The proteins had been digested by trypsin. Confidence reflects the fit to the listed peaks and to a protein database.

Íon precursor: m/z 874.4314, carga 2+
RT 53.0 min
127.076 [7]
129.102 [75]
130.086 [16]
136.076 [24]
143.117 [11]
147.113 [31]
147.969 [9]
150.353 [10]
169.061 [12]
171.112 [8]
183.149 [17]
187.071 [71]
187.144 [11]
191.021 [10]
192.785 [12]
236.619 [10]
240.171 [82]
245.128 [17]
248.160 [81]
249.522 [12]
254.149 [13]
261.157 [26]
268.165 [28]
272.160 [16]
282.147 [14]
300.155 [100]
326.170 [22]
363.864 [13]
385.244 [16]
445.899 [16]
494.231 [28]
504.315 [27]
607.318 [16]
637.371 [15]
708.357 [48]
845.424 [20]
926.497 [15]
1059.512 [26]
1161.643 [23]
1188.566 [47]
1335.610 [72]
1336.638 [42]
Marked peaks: y1 = 147.113, y2 = 248.160, y4 = 494.231, y5 = 607.318, y6 = 708.357, y7 = 845.424, y9 = 1059.512, y10 = 1188.566, y11 = 1335.610, b2 = 187.071, b3 = 300.155, y1-H2O = 129.102, y1-NH3 = 130.086, y8-H2O = 926.497, b2-H2O = 169.061, b3-H2O = 282.147, a3 = 272.160, internal-GL-CO = 143.117, internal-GL = 171.112, internal-IM = 245.128, internal-LF = 261.157
Candidate: EGLLFEDVHTIMDTK
Confidence: 99%
Modifications: none; Elemental formula: C77H122N18O26S; Monoisotopic mass: 1746.8498 Da; Precursor mass error: -0.9 ppm; Intensity explained: 64%; Cleavages seen: 11 of 14; Protein match: Phosphogluconate dehydratase (edd, A0AAW8XIH6); Position in protein: 358-372